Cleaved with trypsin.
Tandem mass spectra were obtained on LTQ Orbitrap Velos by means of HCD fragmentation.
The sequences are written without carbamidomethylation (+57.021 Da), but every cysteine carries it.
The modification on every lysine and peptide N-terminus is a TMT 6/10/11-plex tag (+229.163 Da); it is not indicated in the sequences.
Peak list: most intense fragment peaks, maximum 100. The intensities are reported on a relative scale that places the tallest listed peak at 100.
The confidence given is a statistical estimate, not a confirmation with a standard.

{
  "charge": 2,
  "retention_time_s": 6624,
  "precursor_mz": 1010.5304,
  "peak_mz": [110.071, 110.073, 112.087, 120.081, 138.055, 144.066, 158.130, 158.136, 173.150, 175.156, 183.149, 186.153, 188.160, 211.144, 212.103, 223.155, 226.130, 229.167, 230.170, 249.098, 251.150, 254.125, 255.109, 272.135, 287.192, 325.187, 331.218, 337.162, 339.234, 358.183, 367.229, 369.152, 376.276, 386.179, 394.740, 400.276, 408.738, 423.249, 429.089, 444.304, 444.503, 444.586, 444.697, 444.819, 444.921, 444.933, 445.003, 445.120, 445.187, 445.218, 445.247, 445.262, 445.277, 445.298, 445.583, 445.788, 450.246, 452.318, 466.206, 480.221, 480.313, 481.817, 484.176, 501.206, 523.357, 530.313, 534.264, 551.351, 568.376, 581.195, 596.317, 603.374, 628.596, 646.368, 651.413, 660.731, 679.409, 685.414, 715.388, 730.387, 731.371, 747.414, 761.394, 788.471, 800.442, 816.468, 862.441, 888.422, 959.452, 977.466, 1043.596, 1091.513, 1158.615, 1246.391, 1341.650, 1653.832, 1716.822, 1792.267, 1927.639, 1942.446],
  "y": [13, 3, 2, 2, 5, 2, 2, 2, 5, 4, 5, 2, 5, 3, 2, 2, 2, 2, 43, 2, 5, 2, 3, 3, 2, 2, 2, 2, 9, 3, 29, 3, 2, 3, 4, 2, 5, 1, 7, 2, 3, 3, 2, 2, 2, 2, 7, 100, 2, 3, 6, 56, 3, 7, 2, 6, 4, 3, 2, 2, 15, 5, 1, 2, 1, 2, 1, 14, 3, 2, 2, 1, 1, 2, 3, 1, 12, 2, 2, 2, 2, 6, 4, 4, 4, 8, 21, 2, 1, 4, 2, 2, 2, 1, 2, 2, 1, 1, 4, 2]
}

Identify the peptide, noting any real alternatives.
HLAQHLNN[+0.9840]DRNPLFT
Confidence: secure, 99%

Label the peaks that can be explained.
{"imm. H": 110.071, "imm. R-17": 112.087, "imm. F": 120.081, "tag ion": 230.170, "int(NPL)": 325.187, "int(AQH)": 337.162, "a1": 339.234, "b1": 367.229, "int(DRN)": 386.179, "int(LAQH)": 450.246, "a2": 452.318, "int(HLNN[+0.9840])": 480.221, "b2": 480.313, "int(NN[+0.9840]DR)": 501.206, "a3": 523.357, "b3": 551.351, "a4": 651.413, "b4": 679.409, "y6-17": 730.387, "y6": 747.414, "a5": 788.471, "b5": 816.468, "y7": 862.441, "y8-18": 959.452, "y8": 977.466, "b7": 1043.596, "y9": 1091.513, "b8": 1158.615, "y11": 1341.650, "y14": 1653.832}

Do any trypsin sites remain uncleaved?
n = 1; after R10.

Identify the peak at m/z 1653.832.
The annotation at m/z 1653.832 is y14, which stands for the last 14 residues (LAQHLNNDRNPLFT), charge 1+.

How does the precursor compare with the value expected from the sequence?
Calculated m/z 1010.5317 implies an error of -1.3 ppm.

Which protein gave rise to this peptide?
Semenogelin-1 (SEMG1, P04279), residues 448 to 462.